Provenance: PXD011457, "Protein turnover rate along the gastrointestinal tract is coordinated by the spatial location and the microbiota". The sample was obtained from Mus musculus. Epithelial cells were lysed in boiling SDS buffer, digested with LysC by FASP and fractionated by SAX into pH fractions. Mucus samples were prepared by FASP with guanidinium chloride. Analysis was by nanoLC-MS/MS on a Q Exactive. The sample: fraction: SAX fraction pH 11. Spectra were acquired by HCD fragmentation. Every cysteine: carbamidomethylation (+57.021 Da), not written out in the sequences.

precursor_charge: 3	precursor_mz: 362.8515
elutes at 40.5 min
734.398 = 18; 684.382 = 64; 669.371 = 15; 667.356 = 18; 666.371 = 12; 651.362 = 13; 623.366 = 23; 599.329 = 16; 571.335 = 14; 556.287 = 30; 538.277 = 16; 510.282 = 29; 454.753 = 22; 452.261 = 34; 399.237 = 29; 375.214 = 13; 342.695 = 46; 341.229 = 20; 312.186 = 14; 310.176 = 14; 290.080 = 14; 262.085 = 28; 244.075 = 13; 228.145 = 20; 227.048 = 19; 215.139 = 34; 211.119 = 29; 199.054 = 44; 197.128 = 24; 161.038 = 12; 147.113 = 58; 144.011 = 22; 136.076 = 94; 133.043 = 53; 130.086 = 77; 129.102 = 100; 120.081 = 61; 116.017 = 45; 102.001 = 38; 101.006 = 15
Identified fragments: 147.113 -> y1, 310.176 -> y2, 684.382 -> y5, 342.695 -> y5(2+), 399.237 -> y6(2+), 290.080 -> b2, 129.102 -> y1-H2O, 130.086 -> y1-NH3, 667.356 -> y5-NH3, 454.753 -> y7-H2O(2+), 133.043 -> a1, 262.085 -> a2, 228.145 -> internal AR, 341.229 -> internal IAR, 375.214 -> internal ARF, 538.277 -> internal ARFY, 120.081 -> imm F, 136.076 -> imm Y
Best hit: CEIARFYK (prob. 99%)
Mods: only the fixed ones
Cleavages seen: 4 of 7
Stretches of unproven order: C1-E2, A4-F6